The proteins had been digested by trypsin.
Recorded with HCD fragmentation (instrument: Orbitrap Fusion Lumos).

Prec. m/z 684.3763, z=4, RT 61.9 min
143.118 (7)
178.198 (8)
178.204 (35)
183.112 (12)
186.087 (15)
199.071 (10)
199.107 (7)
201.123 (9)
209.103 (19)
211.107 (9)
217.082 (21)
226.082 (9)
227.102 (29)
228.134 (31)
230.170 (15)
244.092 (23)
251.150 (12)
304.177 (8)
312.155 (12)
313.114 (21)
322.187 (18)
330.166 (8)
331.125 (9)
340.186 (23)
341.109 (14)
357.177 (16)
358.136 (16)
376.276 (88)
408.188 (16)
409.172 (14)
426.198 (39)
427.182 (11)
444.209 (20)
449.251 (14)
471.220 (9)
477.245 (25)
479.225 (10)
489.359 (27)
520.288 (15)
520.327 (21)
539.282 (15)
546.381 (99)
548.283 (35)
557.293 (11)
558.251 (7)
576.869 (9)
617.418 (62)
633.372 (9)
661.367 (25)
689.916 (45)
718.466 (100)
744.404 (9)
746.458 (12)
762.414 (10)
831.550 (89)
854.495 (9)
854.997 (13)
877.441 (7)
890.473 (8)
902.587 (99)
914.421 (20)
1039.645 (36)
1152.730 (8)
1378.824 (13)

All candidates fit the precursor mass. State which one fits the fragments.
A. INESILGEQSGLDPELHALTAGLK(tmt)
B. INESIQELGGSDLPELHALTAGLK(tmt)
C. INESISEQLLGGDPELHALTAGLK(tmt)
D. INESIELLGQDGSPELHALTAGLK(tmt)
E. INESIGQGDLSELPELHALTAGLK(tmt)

Option E.

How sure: near certain, 99%
Identified fragments: 718.466 y5 | 546.381 y3 | 902.587 y7 | 831.550 y6 | 376.276 y1 | 617.418 y4 | 689.916 y11^2 | 426.198 b4-H2O | 1039.645 y8 | 548.283 int PELHA | 228.134 b2 | 227.102 int PE | 489.359 y2 | 477.245 int PELH | 661.367 int PELHAL | 340.186 int ELP | 244.092 int NE | 313.114 int NES-H2O | 217.082 int ES | 520.327 y8^2 | 444.209 b4 | 914.421 b9 | 209.103 int HA | 322.187 int LHA | 357.177 b3 | 358.136 int GQGD | 186.087 int GQ | 539.282 b5-H2O | 230.170 whole tag | 1378.824 y11 | 854.997 y14^2 13C | 312.155 int ESI-H2O | 251.150 int LH | 746.458 y12^2 | 183.112 int SI-H2O | 557.293 b5 | 427.182 b4-NH3 | 199.071 int ES-H2O | 854.495 y14^2 | 576.869 y9^2 | 331.125 int NES | 226.082 int NE-H2O | 201.123 int SI | 211.107 b2-NH3 | 330.166 int ESI | 1152.730 y9 | 199.107 int PE-CO